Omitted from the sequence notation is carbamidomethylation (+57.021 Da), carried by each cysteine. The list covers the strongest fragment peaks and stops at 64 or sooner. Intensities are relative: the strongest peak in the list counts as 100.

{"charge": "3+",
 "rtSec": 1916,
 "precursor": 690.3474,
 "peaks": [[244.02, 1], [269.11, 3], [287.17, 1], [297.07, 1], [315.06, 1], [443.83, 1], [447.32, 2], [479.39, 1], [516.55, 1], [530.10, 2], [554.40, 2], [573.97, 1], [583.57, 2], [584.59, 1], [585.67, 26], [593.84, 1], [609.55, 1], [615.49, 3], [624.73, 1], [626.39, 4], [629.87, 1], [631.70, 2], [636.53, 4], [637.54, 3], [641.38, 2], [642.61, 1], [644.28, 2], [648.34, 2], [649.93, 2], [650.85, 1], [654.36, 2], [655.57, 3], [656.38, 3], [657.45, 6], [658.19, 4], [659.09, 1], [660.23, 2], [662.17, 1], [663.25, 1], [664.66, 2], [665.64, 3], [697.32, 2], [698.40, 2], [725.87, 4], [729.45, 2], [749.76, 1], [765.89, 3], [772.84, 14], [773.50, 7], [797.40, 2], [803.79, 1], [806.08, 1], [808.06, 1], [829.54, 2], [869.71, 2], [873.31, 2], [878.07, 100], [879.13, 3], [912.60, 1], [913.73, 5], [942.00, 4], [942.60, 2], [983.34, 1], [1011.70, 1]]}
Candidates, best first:
* AN(+0.98)GAPISQGVDTANPTKQGNK | 95%
Modified residues: deamidation on N2
Theoretical neutral mass: 2068.0185 Da
Share of listed intensity explained: 60%
Neutral mass: 2068.020 Da
Residues whose order the peaks leave open: A1-N2, P5-I6, V10-K21
Annotated peaks: 585.67 (y17 3+), 657.45 (y6-H2O), 665.64 (y13 2+), 729.45 (y14 2+), 772.84 (y15 2+), 797.40 (b9), 878.07 (y17 2+), 913.73 (y18 2+), 942.00 (y19 2+)

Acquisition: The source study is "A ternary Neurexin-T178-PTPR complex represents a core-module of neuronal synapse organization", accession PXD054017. Species listed for the study: Mus musculus and Rattus norvegicus. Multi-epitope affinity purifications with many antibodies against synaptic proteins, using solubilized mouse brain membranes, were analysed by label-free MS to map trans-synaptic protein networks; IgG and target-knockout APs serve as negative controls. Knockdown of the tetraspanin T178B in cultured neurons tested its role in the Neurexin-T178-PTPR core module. The sample: material: brain membrane fraction; treatment: affinity purification with anti-GRM4; method: Orbitrap Elite, CID top10. The protease here was trypsin. The spectra were recorded with CID fragmentation. Fragment masses are of low resolution, good to about 0.5 m/z.